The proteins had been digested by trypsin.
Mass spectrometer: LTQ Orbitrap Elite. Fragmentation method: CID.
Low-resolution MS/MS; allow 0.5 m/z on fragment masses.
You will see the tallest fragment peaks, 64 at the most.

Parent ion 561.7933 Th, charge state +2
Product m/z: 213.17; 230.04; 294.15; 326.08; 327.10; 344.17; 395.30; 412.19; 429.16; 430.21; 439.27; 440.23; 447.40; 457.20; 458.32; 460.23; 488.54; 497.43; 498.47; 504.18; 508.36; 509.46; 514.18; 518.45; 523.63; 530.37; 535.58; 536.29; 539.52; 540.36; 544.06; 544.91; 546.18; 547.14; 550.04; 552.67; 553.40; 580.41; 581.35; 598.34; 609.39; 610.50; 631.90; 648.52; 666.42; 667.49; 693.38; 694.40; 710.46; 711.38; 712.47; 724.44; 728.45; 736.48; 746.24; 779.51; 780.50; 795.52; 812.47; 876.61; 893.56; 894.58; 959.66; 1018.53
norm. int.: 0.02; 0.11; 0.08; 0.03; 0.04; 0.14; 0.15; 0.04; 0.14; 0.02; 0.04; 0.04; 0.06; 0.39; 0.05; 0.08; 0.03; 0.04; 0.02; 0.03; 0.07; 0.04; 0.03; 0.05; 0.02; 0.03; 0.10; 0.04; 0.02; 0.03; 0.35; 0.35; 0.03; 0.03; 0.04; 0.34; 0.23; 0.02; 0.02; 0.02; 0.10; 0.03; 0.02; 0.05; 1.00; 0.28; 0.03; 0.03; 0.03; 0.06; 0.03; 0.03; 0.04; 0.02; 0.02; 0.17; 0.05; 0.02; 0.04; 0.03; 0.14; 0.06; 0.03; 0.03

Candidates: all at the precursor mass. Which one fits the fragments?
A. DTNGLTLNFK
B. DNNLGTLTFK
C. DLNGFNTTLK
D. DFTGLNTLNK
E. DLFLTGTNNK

The answer is B.

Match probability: 0.99
Marked peaks:
666.42,y6
457.20,b4
552.67,parent-H2O^2+
667.49,y6 isotope
779.51,y7
395.30,y3
429.16,a4
893.56,y8
344.17,b3
230.04,b2
609.39,y5
294.15,y2
508.36,y4
711.38,b7-NH3
894.58,y8 isotope
780.50,y7 isotope
458.32,b4 isotope
439.27,b4-H2O
812.47,b8-NH3
728.45,b7
327.10,b3-NH3
712.47,b7-NH3 isotope
710.46,b7-H2O
514.18,b5
876.61,y8-NH3
326.08,b3-H2O
610.50,y5 isotope
213.17,b2-NH3
598.34,b6-NH3